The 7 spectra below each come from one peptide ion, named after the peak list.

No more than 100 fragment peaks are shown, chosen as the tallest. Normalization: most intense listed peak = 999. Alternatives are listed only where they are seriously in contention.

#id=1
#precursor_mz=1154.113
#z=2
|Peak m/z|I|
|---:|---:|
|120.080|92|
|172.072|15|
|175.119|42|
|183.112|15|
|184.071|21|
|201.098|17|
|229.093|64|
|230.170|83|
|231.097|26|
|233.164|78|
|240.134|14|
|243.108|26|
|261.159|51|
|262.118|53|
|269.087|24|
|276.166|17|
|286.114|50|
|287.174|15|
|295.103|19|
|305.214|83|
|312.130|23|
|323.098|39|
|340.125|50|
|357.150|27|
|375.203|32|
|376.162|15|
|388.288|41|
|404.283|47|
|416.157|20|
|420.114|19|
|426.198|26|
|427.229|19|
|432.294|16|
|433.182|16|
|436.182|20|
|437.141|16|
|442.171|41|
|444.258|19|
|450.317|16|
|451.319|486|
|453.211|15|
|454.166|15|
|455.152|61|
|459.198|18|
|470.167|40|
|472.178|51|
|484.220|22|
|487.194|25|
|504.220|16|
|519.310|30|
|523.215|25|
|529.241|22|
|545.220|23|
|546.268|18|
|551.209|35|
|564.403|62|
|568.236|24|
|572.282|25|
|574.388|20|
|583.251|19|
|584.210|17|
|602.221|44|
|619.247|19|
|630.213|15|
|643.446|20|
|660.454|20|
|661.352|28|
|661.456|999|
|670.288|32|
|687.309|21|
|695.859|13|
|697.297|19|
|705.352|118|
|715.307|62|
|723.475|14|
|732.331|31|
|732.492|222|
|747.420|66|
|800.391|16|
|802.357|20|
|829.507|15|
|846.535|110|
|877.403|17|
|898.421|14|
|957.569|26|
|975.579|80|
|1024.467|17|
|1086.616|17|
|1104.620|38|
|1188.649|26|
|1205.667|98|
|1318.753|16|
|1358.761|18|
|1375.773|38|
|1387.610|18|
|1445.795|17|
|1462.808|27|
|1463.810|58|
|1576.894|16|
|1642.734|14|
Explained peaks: 120.08 is imm. F, 172.07 is internal NG, 201.10 is internal NN-CO, 229.09 is internal NN, 231.10 is internal TE, 233.16 is a2, 243.11 is internal NGA, 261.16 is b2, 262.12 is internal FN, 286.11 is internal NNG, 305.21 is whole tag, 357.15 is internal NNGA, 375.20 is b3, 376.16 is internal FNN, 433.18 is internal FNNG, 451.32 is y1, 529.24 is b5-NH3, 546.27 is b5, 564.40 is y2, 643.45 is y3-H2O, 661.46 is y3, 715.31 is b7-NH3, 732.33 is b7, 732.49 is y4, 829.51 is y5-NH3, 846.54 is y5, 957.57 is y6-H2O, 975.58 is y6, 1086.62 is y7-H2O, 1104.62 is y7, 1188.65 is y8-NH3, 1205.67 is y8, 1318.75 is y9, 1375.77 is y10, 1462.81 is y11
First choice: IFNNGADLSGITEENAPLK[+304.2071]
Posterior probability: 99%
Matched intensity: 63%
Neutral mass: 2306.211 Da
Order not fixed by the main ion series: I1-F2, N4-G5, A6-D7

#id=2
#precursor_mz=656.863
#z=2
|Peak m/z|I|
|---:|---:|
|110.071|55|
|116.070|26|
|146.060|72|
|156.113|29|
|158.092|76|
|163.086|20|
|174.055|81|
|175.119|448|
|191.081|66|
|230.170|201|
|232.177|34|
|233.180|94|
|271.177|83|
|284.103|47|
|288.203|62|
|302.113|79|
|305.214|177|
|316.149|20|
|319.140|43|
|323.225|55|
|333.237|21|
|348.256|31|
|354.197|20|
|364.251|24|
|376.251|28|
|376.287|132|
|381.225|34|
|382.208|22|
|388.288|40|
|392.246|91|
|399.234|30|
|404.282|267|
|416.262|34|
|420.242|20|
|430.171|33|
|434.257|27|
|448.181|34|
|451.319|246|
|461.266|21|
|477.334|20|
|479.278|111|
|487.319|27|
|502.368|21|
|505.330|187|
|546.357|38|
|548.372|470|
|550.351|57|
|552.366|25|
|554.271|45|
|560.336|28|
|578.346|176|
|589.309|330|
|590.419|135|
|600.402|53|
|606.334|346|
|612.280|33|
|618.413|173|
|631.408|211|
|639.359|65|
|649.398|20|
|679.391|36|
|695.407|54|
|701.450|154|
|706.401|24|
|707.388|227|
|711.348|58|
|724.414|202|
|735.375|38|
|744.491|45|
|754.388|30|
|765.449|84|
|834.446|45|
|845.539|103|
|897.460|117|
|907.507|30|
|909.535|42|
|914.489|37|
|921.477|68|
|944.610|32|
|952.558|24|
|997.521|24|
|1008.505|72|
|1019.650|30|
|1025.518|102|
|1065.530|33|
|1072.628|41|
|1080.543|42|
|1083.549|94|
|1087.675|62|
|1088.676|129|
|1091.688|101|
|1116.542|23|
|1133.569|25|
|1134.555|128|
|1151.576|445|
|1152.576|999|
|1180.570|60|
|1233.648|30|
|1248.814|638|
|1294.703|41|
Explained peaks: 158.09 is y1-NH3, 175.12 is y1, 271.18 is y2-NH3, 288.20 is y2, 305.21 is whole tag, 316.15 is internal SVE, 364.25 is a1, 392.25 is b1, 399.23 is y3-NH3, 416.26 is y3, 430.17 is internal EW[+3.9949]Q-H2O, 448.18 is internal EW[+3.9949]Q, 461.27 is b2-H2O, 479.28 is b2, 550.35 is a3, 560.34 is b3-H2O, 578.35 is b3, 589.31 is y4-NH3, 606.33 is y4, 679.39 is a4, 707.39 is b4, 735.38 is y5, 834.45 is y6, 897.46 is b5, 921.48 is y7, 997.52 is a6, 1025.52 is b6
First choice: [+304.2071]-SSVEW[+3.9949]QIR
Posterior probability: 90%
Matched intensity: 28%
Protein: Argininosuccinate lyase (Asl, Q91YI0)
Residues: 446-453
Neutral mass: 1311.711 Da
Order not fixed by the main ion series: none

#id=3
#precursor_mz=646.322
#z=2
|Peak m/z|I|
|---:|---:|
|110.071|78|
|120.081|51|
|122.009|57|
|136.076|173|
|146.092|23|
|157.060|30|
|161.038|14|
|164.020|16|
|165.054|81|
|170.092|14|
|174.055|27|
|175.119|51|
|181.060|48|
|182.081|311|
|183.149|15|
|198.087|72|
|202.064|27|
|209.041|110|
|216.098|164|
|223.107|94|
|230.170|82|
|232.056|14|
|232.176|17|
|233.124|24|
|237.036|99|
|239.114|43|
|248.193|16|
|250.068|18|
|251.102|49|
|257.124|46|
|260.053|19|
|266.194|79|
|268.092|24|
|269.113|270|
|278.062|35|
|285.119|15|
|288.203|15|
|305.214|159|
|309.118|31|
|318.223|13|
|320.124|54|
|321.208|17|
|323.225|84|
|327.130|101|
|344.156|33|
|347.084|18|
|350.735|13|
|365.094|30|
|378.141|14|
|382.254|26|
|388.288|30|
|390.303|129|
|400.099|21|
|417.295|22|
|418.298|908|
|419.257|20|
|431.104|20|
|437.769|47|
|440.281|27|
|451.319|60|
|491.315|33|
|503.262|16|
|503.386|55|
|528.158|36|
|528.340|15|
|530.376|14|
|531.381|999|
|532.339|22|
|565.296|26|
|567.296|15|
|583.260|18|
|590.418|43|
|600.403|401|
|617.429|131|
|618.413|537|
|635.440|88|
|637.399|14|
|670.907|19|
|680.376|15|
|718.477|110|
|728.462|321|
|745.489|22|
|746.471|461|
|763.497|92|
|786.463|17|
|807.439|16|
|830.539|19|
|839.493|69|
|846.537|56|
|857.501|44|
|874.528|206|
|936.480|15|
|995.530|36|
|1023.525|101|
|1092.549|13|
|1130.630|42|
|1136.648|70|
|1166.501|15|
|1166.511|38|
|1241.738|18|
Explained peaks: 136.08 is imm. Y, 182.08 is y1, 198.09 is internal SQ-H2O, 209.04 is internal C[+45.9877]S-CO, 216.10 is internal SQ, 237.04 is internal C[+45.9877]S, 250.07 is internal QC[+45.9877]-CO, 251.10 is y2-H2O, 257.12 is internal QQ, 269.11 is y2, 278.06 is internal QC[+45.9877], 305.21 is whole tag, 344.16 is internal SQQ, 347.08 is internal QC[+45.9877]S-H2O, 365.09 is internal QC[+45.9877]S, 390.30 is a1, 400.10 is y3-H2O, 418.30 is b1, 503.39 is a2, 528.16 is y4-H2O, 531.38 is b2, 590.42 is a3, 600.40 is b3-H2O, 618.41 is b3, 718.48 is a4, 728.46 is b4-H2O, 746.47 is b4, 846.54 is a5, 857.50 is b5-NH3, 874.53 is b5, 995.53 is a6, 1023.53 is b6, 1092.55 is b7-H2O
First choice: [+304.2071]-LLSQQC[+45.9877]SY
Posterior probability: 90%
Protein: Sarcalumenin (Srl, Q7TQ48)
Residues: 414-421
Neutral mass: 1290.629 Da

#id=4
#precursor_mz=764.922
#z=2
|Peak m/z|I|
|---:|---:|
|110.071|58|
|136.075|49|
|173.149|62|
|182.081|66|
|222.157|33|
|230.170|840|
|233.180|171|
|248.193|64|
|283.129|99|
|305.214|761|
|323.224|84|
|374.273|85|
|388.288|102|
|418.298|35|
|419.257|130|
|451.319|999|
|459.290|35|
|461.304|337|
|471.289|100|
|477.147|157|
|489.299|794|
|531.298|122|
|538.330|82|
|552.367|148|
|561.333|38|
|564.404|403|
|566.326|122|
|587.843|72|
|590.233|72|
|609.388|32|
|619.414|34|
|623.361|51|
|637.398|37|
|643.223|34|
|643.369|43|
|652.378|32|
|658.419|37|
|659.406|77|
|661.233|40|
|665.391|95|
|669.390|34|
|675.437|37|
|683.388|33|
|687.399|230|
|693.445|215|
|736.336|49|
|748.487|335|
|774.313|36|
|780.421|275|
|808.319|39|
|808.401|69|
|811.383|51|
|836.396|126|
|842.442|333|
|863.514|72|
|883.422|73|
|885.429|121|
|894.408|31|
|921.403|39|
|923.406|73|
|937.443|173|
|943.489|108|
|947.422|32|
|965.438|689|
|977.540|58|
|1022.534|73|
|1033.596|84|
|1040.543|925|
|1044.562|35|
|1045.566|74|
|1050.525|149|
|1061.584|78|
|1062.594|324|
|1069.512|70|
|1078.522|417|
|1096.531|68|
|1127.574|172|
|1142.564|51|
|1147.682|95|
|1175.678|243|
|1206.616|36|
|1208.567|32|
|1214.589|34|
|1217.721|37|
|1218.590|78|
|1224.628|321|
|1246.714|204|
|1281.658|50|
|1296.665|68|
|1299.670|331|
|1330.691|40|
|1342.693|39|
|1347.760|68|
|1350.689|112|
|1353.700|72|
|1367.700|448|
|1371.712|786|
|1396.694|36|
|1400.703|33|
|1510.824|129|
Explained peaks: 305.21 is whole tag, 374.27 is a1, 451.32 is y1, 461.30 is a2, 471.29 is b2-H2O, 477.15 is internal PTC[+45.9877]E, 489.30 is b2, 564.40 is y2, 590.23 is internal PTC[+45.9877]EI, 659.41 is a4, 669.39 is b4-H2O, 675.44 is y3-H2O, 687.40 is b4, 693.45 is y3, 808.40 is a5, 836.40 is b5, 842.44 is y4, 937.44 is a6, 943.49 is y5, 947.42 is b6-H2O, 965.44 is b6, 1022.53 is y6-H2O, 1040.54 is y6, 1050.53 is a7, 1078.52 is b7, 1127.57 is y7
First choice: [+304.2071]-PSPTC[+45.9877]EIK[+304.2071]
Posterior probability: 90%
Protein: Titin (Ttn, A2ASS6)
Residues: 13227-13234
Neutral mass: 1527.829 Da

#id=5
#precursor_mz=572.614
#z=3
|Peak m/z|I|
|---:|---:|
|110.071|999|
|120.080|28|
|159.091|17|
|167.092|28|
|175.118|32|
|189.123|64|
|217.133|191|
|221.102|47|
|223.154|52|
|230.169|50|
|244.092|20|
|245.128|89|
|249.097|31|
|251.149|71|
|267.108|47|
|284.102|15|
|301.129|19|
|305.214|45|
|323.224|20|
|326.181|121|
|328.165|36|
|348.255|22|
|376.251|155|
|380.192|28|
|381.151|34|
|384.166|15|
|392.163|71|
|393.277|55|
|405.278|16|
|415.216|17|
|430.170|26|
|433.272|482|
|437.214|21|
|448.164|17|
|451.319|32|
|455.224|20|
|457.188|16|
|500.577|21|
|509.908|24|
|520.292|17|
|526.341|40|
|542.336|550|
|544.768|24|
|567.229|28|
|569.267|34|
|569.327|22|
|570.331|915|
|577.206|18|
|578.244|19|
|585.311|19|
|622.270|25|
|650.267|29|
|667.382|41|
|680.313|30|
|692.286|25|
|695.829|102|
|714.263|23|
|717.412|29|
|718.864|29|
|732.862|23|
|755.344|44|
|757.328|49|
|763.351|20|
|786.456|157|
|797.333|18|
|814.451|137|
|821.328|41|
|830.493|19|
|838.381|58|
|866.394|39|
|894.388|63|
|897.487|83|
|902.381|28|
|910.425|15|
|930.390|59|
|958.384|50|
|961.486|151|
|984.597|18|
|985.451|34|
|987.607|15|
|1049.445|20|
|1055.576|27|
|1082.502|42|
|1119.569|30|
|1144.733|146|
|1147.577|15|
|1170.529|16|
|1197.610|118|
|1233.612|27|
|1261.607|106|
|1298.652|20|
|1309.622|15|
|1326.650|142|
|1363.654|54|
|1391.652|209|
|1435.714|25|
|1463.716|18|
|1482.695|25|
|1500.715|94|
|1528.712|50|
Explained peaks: 110.07 is imm. H, 120.08 is imm. F, 159.09 is imm. W, 189.12 is y2, 217.13 is internal PF-CO, 223.15 is internal HL-CO, 244.09 is internal NE, 245.13 is internal PF, 249.10 is internal EH-H2O, 251.15 is internal HL, 267.11 is internal EH, 301.13 is internal WN, 305.21 is whole tag, 326.18 is y3, 348.26 is a1, 376.25 is b1, 380.19 is internal EHL, 381.15 is internal NEH, 392.16 is internal PFM[+15.9949], 405.28 is a2, 430.17 is internal WNE, 433.27 is b2, 437.21 is y4-H2O, 448.16 is internal M[+15.9949]WN, 455.22 is y4, 542.34 is a3, 567.23 is internal WNEH, 569.27 is y5, 570.33 is b3, 577.21 is internal M[+15.9949]WNE, 578.24 is internal PFM[+15.9949]W, 667.38 is b4, 692.29 is internal PFM[+15.9949]WN, 695.83 is b9^2, 755.34 is y6, 786.46 is a5, 814.45 is b5, 821.33 is internal PFM[+15.9949]WNE, 838.38 is y7-CH4SO, 897.49 is b6-CH4SO, 902.38 is y7, 961.49 is b6, 985.45 is y8-CH4SO, 1049.45 is y8, 1082.50 is y9-CH4SO, 1197.61 is b8-CH4SO, 1233.61 is a8, 1261.61 is b8, 1326.65 is b9-CH4SO, 1463.72 is b10-CH4SO
First choice: [+304.2071]-AGHPFM[+15.9949]WNEHLG
Posterior probability: 99%
Matched intensity: 76%
Protein: Creatine kinase M-type (Ckm, P07310)
Residues: 267-278
Neutral mass: 1714.820 Da
Order not fixed by the main ion series: L11-G12

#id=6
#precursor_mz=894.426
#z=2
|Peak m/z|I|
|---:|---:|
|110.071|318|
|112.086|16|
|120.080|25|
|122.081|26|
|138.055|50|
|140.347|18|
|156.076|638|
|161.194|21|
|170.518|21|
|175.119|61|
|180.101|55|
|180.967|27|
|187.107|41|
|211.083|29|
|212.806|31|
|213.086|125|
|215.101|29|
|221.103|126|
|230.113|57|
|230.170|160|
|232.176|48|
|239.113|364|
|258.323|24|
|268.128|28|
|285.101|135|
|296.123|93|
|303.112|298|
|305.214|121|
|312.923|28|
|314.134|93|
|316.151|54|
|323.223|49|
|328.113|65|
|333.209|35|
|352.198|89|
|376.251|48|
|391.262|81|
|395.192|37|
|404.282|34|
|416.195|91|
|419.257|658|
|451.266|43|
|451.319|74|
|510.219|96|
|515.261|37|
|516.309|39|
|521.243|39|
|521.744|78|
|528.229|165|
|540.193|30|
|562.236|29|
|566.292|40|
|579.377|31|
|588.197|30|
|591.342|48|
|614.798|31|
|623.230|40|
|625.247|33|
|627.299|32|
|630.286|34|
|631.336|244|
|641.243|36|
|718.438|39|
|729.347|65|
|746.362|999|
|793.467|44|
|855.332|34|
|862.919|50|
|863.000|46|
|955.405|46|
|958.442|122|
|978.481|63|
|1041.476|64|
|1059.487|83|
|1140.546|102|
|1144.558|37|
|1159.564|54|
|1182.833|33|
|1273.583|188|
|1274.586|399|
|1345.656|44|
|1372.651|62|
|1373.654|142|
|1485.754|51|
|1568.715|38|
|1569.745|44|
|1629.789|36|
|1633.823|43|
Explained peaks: 110.07 is imm. H, 156.08 is y1, 187.11 is internal VD-CO, 213.09 is internal PD, 215.10 is internal VD, 239.11 is y2-CH4SO, 285.10 is y2-H2O, 296.12 is internal PDT-H2O, 303.11 is y2, 305.21 is whole tag, 314.13 is internal PDT, 316.15 is internal DTV, 328.11 is internal PDD, 352.20 is y3-CH4SO, 391.26 is a1, 416.20 is y3, 419.26 is b1, 451.27 is y4-CH4SO, 515.26 is y4, 516.31 is b2, 521.74 is y9^2, 528.23 is internal PDTVD, 540.19 is internal PDDPD, 566.29 is y5-CH4SO, 627.30 is internal PDTVDV, 630.29 is y5, 631.34 is b3, 641.24 is internal PDDPDT, 746.36 is b4, 958.44 is b6, 978.48 is y9-CH4SO, 1041.48 is b7-H2O, 1059.49 is b7, 1140.55 is b8-H2O, 1273.58 is b9, 1372.65 is b10
First choice: [+304.2071]-NPDDPDTVDVIM[+15.9949]H
Posterior probability: 99%
Matched intensity: 68%
Neutral mass: 1786.837 Da
Order not fixed by the main ion series: P5-D6

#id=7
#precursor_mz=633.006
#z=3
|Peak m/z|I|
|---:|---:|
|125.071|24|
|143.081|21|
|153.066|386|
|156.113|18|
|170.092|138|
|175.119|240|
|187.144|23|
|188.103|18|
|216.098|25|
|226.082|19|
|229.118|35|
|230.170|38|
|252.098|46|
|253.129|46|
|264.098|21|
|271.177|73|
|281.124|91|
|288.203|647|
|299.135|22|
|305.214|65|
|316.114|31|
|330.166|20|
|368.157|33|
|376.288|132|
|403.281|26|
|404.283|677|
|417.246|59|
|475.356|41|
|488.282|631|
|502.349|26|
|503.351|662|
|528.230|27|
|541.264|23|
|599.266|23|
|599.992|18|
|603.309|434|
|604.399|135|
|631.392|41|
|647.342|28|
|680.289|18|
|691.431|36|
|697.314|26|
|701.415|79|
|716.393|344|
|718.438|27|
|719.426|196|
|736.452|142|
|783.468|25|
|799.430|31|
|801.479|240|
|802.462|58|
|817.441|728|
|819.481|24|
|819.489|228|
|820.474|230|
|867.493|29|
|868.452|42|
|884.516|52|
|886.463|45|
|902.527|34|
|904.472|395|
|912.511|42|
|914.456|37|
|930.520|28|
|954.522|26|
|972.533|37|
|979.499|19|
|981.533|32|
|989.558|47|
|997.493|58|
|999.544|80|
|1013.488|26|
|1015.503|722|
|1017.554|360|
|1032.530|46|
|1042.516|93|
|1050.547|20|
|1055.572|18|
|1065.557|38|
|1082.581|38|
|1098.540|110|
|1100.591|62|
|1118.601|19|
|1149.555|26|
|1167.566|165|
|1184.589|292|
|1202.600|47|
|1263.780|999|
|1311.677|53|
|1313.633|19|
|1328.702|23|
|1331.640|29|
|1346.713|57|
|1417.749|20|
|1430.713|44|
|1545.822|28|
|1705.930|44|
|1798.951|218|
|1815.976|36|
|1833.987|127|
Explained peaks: 175.12 is y1, 188.10 is internal QS-CO, 216.10 is internal QS, 229.12 is internal VE, 271.18 is y2-NH3, 288.20 is y2, 305.21 is whole tag, 316.11 is internal DAE, 330.17 is internal VET, 376.29 is a1, 404.28 is b1, 417.25 is y3, 475.36 is a2, 488.28 is y4, 503.35 is b2, 603.31 is y5, 604.40 is a3, 716.39 is y6, 799.43 is y7-H2O, 817.44 is y7, 886.46 is y8-H2O, 904.47 is y8, 1015.50 is y9-NH3, 1032.53 is y9
First choice: [+304.2071]-VVETMQSTLDAEIR selected as M+1
Posterior probability: 98%
Matched intensity: 51%
Protein: Myosin-8 (Myh8, P13542)
Residues: 1596-1609
Neutral mass: 1895.996 Da (M+1 peak)
Order not fixed by the main ion series: E3-M5

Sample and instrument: The analysed material came from Mus musculus. Protease: trypsin. Acquired on Orbitrap Fusion Lumos.